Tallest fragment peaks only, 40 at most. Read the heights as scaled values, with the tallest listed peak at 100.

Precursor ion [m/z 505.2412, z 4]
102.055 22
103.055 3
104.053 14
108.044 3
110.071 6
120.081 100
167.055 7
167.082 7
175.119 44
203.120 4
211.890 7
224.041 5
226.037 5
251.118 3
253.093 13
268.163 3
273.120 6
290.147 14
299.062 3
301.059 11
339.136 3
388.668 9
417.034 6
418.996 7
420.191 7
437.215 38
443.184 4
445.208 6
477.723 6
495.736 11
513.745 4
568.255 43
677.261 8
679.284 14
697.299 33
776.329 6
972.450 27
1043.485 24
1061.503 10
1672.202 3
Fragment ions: 175.119 y1 +R | 290.147 y2 +D | 437.215 y3 +F | 568.255 y4 +M | 697.299 y5 +E | 253.093 b2 +DH | 677.261 b6 | 339.136 b6^2 | 776.329 b7 +V | 388.668 b7^2 | 445.208 b8^2 +I | 495.736 b9^2 +T | 1061.503 b10 +A | 273.120 y2-NH3 | 420.191 y3-NH3 | 679.284 y5-H2O | 972.450 b9-H2O | 1043.485 b10-H2O | 102.055 imm E | 104.053 imm M | 110.071 imm H | 120.081 imm F
Suggested sequence: DHTADHVITAFIEMFDR, probability 99%
Modified residues: none
Theoretical neutral mass: 2016.9364 Da
Precursor mass error: -0.3 ppm
Intensity explained: 83%
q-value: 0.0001
From protein: Cysteine--tRNA ligase (cysS, Q06752)
Location: 385-401
Precursor neutral mass: 2016.936 Da

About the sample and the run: The sample was obtained from Bacillus subtilis subsp. subtilis str. 168. Proteolysis was carried out with trypsin. For these measurements the instrument was Q Exactive.